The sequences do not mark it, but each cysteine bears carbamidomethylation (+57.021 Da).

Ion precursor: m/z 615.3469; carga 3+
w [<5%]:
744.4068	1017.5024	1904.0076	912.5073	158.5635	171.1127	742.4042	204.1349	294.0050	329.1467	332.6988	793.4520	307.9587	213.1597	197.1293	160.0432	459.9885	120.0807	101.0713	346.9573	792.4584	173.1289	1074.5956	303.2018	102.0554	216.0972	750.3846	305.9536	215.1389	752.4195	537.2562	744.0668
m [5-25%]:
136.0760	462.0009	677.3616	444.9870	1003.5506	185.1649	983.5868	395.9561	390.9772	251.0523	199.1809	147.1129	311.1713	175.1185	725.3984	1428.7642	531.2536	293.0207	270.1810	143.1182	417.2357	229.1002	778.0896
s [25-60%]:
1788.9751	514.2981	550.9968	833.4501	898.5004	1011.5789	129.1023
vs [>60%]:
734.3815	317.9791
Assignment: VKDGQLTVGLVGYPNVGK - 99%
PTMs: none
Error: -0.8 ppm
Bond coverage: 10 of 17
Protein: Large subunit GTPase 1 homolog (LSG1, Q9H089)
Protein's organism: Homo sapiens
Precursor neutral mass: 1843.019 Da
Fragment annotation: 101.0713 is Q immonium, 129.1023 is y1-H2O, 136.0760 is Y immonium, 143.1182 is internal GL-CO, 147.1129 is y1, 171.1127 is internal GL, 185.1649 is internal LV-CO, 197.1293 is internal LT-H2O, 204.1349 is y2, 213.1597 is internal LV, 215.1389 is internal LT, 270.1810 is internal VGL, 303.2018 is y3, 311.1713 is internal PNV, 417.2357 is y8²⁺, 514.2981 is y5, 677.3616 is y6, 734.3815 is y7, 742.4042 is b7, 833.4501 is y8, 898.5004 is b9, 983.5868 is a10, 1003.5506 is y10, 1011.5789 is b10

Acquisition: Taxon: Homo sapiens. Conditions of this sample: strain: HCT116; material: cells; treatment: DSP crosslinking; extract: immunoprecipitation, on-bead tryptic digest. Digested with trypsin. The peptides were measured on Q Exactive Plus. Note that fragments of known charge are reported as if singly charged.